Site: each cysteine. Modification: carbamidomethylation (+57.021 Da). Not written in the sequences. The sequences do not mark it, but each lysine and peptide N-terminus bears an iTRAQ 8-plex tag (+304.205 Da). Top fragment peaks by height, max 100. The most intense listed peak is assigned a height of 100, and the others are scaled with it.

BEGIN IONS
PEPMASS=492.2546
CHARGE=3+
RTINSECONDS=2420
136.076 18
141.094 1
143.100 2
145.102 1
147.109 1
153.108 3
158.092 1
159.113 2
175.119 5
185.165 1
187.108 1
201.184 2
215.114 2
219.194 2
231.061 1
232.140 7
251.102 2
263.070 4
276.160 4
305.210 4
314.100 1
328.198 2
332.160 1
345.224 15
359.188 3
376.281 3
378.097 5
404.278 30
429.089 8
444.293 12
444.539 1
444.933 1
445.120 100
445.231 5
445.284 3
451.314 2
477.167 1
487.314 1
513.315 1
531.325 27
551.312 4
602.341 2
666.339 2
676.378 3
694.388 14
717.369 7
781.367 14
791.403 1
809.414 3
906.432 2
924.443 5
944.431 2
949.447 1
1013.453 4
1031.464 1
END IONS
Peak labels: {"175.119": "y1 +R", "232.140": "y2 +G", "345.224": "y3 +I", "444.293": "y4 +V", "531.325": "y5 +S", "694.388": "y6 +Y", "809.414": "y7 +D", "924.443": "y8 +D", "404.278": "b1 +V", "551.312": "b2 +M(ox)", "666.339": "b3 +D", "781.367": "b4 +D", "944.431": "b5 +Y", "1031.464": "b6 +S", "158.092": "y1-NH3", "215.114": "y2-NH3", "328.198": "y3-NH3", "513.315": "y5-H2O", "676.378": "y6-H2O", "791.403": "y7-H2O", "906.432": "y8-H2O", "487.314": "b2-CH4SO", "602.341": "b3-CH4SO", "717.369": "b4-CH4SO", "1013.453": "b6-H2O", "376.281": "a1", "159.113": "SV-CO internal", "187.108": "SV internal", "231.061": "DD internal", "251.102": "YS internal", "263.070": "M(ox)D internal", "378.097": "M(ox)DD internal", "136.076": "imm. Y", "305.210": "tag ion"}
Top hit: VM(ox)DDYSVIGR - 99%
Modifications: oxidation on M2 | Chemical formula: C56[13C]7H103N16[15N]O21S | Monoisotopic mass: 1473.7440 Da | Share of listed intensity explained: 59% | Cleavages seen: 9 of 9 | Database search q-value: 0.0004 | Source protein: Selenocysteine-specific elongation factor (Eefsec, A0A8I6AN39) | Location: 469-478 | Observed mass: 1473.742 Da

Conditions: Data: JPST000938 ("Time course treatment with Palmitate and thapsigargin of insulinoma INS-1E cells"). Sample origin: Rattus rattus. Sample conditions: material: INS-1E insulinoma cells; strain: INS-1E. The peptides result from digestion with trypsin. Acquired on LTQ Orbitrap Velos with HCD.